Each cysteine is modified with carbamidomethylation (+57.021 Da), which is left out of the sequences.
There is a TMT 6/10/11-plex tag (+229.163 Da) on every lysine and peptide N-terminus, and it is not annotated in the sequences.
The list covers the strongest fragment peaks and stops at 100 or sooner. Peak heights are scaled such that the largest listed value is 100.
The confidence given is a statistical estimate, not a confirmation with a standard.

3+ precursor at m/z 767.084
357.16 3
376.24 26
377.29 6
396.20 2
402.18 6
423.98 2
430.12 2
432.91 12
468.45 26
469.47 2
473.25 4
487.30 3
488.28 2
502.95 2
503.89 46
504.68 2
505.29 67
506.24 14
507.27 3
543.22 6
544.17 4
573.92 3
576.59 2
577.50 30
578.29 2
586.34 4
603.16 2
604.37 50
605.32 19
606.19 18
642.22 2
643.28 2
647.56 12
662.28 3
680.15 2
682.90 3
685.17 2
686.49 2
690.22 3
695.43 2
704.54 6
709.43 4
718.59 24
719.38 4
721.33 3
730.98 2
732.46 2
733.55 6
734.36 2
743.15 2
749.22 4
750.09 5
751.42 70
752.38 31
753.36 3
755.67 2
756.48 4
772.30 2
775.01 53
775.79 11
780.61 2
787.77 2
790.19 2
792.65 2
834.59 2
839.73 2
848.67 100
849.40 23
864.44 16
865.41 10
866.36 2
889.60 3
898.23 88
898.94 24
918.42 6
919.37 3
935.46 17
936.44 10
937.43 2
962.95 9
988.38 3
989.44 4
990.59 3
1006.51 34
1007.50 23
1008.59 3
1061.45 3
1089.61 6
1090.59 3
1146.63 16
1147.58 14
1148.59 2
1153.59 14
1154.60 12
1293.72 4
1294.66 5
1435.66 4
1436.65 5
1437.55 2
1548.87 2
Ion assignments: none made
Putative peptide: unidentified
Precursor neutral mass: 2298.230 Da

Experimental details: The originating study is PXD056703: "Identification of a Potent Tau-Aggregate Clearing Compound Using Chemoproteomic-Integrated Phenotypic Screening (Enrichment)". The biological material was derived from Homo sapiens. Live SH-SY5Y cells treated with probe (5 µM) ± competitor (25 µM) 30 min; lysis, CuAAC click to biotin-azide, MeOH/CHCl3 precipitation, reduction/alkylation, streptavidin enrichment, on-bead trypsin digestion, TMT labelling, fractionation; Orbitrap Fusion Lumos. Sample conditions: strain: SH-SY5Y; material: cell lysate; extract: streptavidin enrichment of probe-labelled proteins. Protease: trypsin. Which instrument and fragmentation? Orbitrap Fusion Lumos and CID. The fragment scans are low resolution (about ±0.5 m/z).